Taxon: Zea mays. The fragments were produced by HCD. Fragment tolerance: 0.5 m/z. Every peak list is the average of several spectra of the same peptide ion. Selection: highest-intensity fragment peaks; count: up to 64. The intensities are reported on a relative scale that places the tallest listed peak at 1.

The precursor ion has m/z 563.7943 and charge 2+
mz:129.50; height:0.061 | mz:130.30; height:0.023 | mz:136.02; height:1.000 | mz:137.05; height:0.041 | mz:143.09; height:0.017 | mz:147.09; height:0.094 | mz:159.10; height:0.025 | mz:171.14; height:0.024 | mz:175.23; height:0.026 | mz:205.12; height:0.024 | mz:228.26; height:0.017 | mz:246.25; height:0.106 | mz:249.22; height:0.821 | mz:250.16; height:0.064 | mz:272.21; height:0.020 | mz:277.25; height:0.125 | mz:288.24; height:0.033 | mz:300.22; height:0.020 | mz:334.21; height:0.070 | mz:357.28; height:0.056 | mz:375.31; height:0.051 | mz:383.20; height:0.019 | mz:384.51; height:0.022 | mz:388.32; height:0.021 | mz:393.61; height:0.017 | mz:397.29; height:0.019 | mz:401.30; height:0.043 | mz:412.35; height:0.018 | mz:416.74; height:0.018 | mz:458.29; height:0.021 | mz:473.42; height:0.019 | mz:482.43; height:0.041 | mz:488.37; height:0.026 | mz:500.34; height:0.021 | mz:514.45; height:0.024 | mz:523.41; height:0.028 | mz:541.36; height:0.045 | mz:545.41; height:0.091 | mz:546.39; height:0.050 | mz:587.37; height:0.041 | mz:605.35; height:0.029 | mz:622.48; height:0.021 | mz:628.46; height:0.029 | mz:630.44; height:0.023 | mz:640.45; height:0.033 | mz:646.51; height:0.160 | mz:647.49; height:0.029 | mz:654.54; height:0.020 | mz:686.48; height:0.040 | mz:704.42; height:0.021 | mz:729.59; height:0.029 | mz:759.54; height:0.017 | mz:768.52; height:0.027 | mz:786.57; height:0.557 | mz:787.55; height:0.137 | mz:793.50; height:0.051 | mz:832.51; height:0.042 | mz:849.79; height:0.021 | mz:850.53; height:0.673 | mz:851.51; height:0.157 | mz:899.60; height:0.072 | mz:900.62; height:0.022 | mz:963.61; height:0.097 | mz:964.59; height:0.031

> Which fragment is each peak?
y1 +K (147.09) | y2 +V (246.25) | y3 +E (375.31) | y4 +L (488.37) | y5 +G (545.41) | y6 +T (646.51) | y7 +M(+15.99) (793.50) | y8 +G (850.53) | y9 +L (963.61) | y9^2+ (482.43) | b2 +YL (277.25) | b3 +G (334.21) | y2-H2O (228.26) | y3-H2O (357.28) | y6-H2O (628.46) | y8-H2O (832.51) | a2 (249.22) | y6 isotope (647.49) | y8 isotope (851.51) | y9 isotope (964.59)

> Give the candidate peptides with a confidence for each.
YLGM(+15.99)TGLEVK, secure

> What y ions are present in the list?
y1, y2, y3, y4, y5, y6, y7, y8 and y9.

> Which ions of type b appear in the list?
b2 and b3.

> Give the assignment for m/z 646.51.
m/z 646.51 is identified as y6, representing the last 6 residues (TGLEVK), charge 1+.